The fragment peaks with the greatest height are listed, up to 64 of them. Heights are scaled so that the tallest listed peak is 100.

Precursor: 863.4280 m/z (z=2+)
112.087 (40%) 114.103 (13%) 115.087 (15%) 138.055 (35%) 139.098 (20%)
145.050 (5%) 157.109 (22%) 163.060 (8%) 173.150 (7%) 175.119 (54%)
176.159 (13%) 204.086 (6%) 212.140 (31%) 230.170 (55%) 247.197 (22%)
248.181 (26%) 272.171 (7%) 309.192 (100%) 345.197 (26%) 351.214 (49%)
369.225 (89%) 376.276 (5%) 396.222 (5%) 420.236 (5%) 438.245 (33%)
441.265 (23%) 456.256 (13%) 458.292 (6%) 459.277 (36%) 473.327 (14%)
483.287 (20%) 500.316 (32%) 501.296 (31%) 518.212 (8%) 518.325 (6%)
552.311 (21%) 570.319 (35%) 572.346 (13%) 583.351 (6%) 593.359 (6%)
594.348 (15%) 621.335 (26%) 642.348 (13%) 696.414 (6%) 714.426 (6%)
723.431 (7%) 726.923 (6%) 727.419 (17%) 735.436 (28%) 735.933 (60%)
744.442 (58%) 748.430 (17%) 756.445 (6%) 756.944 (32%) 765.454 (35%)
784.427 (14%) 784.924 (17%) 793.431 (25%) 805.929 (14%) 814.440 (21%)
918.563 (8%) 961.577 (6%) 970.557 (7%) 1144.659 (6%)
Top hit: (tmt)-DRS(ph)PLRRS(ph)PPR
ID confidence: 99%
Modifications: a TMT 6/10/11-plex tag on the N-terminus, phosphorylation on S3 and phosphorylation on S8
Precursor error: -1.5 ppm
Explained intensity: 37%
Source protein: RNA-binding protein 14 (RBM14, Q96PK6)
Species: Homo sapiens
Order not fixed by the main ion series: S3-S8
Ion assignments: 175.119 [y_1], 272.171 [y_2], 369.225 [y_3], 345.197 [b_1], 501.296 [b_2], 157.109 [y_1-H2O], 351.214 [y_3-H2O], 438.245 [y_4-H3PO4], 518.212 [y_4-H2O], 594.348 [y_5-H3PO4], 642.348 [y_10-H3PO4^2+], 483.287 [b_2-H2O], 570.319 [b_3-H3PO4], 814.440 [precursor-H3PO4^2+], 112.087 [immonium R-NH3], 230.170 [tag ion]

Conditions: Taxon: Homo sapiens. Conditions of this sample: strain: MCF-7; material: cells; mixed conditions: estrogen; estrogen plus rapamycin. The instrument was Q Exactive.